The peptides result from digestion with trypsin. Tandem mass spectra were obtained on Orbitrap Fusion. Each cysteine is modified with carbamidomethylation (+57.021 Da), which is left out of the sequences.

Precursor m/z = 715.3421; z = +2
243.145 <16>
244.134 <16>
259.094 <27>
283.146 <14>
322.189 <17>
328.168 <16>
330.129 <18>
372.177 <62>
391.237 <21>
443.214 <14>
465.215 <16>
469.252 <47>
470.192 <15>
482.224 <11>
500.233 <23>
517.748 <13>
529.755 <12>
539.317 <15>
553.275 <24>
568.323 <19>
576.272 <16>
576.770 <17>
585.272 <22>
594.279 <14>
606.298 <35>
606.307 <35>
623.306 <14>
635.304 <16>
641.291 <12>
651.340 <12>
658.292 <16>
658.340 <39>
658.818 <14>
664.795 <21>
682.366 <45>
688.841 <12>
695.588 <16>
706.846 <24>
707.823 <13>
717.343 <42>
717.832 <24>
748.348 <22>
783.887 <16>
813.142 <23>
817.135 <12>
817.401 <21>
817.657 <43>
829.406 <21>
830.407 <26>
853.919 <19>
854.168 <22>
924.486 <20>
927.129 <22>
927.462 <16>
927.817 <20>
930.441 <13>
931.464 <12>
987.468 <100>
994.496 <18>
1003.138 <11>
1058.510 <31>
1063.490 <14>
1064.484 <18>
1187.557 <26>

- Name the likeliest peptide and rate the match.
  LEEAGTM(+15.99)NVFFR
Confidence: 0.99

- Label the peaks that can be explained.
  322.189 [y_2]; 469.252 [y_3]; 568.323 [y_4]; 682.366 [y_5]; 829.406 [y_6]; 930.441 [y_7]; 987.468 [y_8]; 1058.510 [y_9]; 529.755 [y_9(2+)]; 1187.557 [y_10]; 594.279 [y_10(2+)]; 372.177 [b_3]; 443.214 [b_4]; 500.233 [b_5]; 585.272 [y_10-18(2+)]; 482.224 [b_5-18]; 330.129 [int. EEA]

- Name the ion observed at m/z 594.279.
  The ion y_10(2+) accounts for m/z 594.279: the last 10 residues (EAGTMNVFFR), charge 2+.

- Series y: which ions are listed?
  y2, y3, y4, y5, y6, y7, y8, y9 and y10.

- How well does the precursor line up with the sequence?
  Against the calculated m/z of 715.3427, the error is -0.8 ppm.

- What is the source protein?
  Branched-chain-amino-acid aminotransferase (NU08_0353, A0A444W5E2, Flavobacterium anhuiense), residues 231 to 242 (not unique: other genes encoding it, 1).